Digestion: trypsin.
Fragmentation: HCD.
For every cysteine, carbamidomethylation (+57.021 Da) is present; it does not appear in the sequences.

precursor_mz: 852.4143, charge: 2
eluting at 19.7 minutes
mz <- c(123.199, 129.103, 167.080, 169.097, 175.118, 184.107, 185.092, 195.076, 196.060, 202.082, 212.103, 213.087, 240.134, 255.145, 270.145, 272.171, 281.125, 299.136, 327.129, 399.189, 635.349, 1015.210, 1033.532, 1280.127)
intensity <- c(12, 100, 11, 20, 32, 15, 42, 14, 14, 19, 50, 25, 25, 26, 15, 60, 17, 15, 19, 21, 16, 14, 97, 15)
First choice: DPNSEKPATETYVPR (strong)
Modifications: none | Monoisotopic mass: 1702.8162 Da | Share of listed intensity explained: 70% | Backbone bonds with an ion: 6 of 14 | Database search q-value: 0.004 | Neutral mass: 1702.814 Da | Order not shown by the fragments: D1-P2, S4-K6, P7-E10, T11-V13
Assignments:
  1033.532 y_9
  272.171 y_2
  212.103 int(PN)
  185.092 a_2
  175.118 y_1
  255.145 y_2-NH3
  213.087 b_2
  399.189 int(PATE)
  169.097 int(PA)
  327.129 b_3
  202.082 int(NS)
  635.349 y_5
  299.136 a_3
  184.107 int(PN-CO)
  270.145 int(PAT)
  195.076 b_2-H2O